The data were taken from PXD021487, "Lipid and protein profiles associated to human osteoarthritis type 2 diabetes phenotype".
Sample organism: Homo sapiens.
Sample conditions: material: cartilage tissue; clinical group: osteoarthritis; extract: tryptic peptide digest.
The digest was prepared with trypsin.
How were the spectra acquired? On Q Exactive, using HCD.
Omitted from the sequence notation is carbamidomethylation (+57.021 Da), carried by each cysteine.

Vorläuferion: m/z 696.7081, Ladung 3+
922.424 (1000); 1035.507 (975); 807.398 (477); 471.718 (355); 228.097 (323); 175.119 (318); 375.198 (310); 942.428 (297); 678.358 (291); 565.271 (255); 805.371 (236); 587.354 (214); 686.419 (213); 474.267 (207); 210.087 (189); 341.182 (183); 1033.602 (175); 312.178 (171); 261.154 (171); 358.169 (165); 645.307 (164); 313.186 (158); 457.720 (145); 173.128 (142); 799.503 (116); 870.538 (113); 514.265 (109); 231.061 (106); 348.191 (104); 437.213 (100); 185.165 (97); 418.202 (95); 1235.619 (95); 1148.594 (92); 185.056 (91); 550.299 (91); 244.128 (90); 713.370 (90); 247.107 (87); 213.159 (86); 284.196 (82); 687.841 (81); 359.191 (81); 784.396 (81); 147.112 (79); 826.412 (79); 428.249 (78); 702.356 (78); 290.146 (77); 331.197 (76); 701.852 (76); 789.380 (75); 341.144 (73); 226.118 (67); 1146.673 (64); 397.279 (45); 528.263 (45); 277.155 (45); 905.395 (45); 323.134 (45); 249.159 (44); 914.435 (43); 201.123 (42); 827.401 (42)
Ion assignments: 147.112 [y1+], 231.061 [b2+], 244.128 [y2-NH3+], 261.154 [y2+], 284.196 [internal ALV], 348.191 [internal LYA], 358.169 [y3-NH3+], 375.198 [y3+], 397.279 [internal ALVL], 428.249 [internal KGLQ(+0.98)], 437.213 [internal GLQ(+0.98)H], 471.718 [b8++], 474.267 [y4+], 528.263 [b9++], 587.354 [y5+], 645.307 [b11++], 686.419 [y6+], 701.852 [b12++], 702.356 [b12++ iso1], 799.503 [y7+], 805.371 [b7+], 870.538 [y8+], 914.435 [a8+], 942.428 [b8+], 1033.602 [y9+]
Match: DDFKGLQ(+0.98)HLYALVLVNNK, 95%
Mods: deamidation on Q7
Elemental formula: C96H150N24O28
Calculated monoisotopic mass: 2087.1051 Da
Mass error: -1.3 ppm
Matched intensity: 36%
Bonds covered: 12 of 17
From protein: Biglycan (BGN, P21810)
Position in protein: 108-125
Species: Homo sapiens
Observed mass: 2087.102 Da
Stretches of unproven order: F3-Q7